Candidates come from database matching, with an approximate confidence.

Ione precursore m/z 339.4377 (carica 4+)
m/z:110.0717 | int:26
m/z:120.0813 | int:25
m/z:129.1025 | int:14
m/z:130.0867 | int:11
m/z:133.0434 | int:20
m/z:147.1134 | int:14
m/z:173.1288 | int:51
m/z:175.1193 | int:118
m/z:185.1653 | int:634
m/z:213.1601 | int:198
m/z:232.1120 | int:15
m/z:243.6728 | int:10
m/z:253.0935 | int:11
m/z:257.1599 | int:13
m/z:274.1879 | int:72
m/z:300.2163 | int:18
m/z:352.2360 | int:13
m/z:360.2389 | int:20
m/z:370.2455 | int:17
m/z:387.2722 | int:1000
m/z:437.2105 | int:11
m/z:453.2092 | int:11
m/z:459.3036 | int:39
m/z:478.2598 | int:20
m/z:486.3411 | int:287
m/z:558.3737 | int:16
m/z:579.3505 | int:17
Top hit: SLHDALC(cam)VVK(cam)R
Certainty: 20%
Alternatives: SIHDALC(cam)VVK(cam)R 20%
The I/L forms fit the peaks equally well.
Peak identities (top candidate): 110.0717 immonium H | 133.0434 immonium C(cam) | 173.1288 a(2) | 175.1193 y(1) | 360.2389 y(2) | 453.2092 b(4) | 459.3036 y(3) | 558.3737 y(4)

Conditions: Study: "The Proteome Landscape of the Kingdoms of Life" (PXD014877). Sample details: organism: Gallus gallus; fraction: high-pH fraction 7. The proteins had been digested by trypsin. Peptides were fragmented with HCD and the spectra were recorded on Q Exactive.